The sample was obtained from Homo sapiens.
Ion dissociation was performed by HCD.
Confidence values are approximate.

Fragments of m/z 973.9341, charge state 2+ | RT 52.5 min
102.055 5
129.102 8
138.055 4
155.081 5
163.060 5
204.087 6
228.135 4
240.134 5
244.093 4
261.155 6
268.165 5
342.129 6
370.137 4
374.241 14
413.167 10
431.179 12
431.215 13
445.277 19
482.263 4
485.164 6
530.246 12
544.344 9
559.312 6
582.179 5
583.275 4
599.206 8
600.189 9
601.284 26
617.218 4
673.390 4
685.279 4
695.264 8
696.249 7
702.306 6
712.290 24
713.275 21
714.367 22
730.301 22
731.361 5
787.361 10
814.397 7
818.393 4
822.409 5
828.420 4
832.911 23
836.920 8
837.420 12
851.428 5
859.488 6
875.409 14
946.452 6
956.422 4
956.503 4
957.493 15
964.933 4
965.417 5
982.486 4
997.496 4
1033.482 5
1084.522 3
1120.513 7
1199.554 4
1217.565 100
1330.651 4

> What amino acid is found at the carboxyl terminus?
D, that is, aspartate.

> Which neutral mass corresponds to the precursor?
(m/z − 1.00728) × 2 = 1945.854 Da.

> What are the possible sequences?
- ENGSDNLPSSAGSGDKPLSD, 99%

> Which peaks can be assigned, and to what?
{"1217.565": "y13", "712.290": "b7-H2O", "730.301": "b7", "713.275": "b7-NH3", "875.409": "y9", "431.215": "y4", "600.189": "b6-NH3", "599.206": "b6-H2O", "1120.513": "y12", "946.452": "y10", "702.306": "a7", "559.312": "y5", "485.164": "b5-H2O", "731.361": "y7", "102.055": "a1", "1033.482": "y11", "965.417": "parent-NH3++", "1330.651": "y14", "818.393": "y8", "244.093": "b2", "1199.554": "y13-H2O", "964.933": "parent-H2O++", "228.135": "int(NL)", "617.218": "b6", "370.137": "b4-H2O"}

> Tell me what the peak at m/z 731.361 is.
m/z: 731.361 | Ion: y7 | Description: the last 7 residues (GDKPLSD), charge 1+

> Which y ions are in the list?
y4, y5, y7, y8, y9, y10, y11, y12, y13 and y14.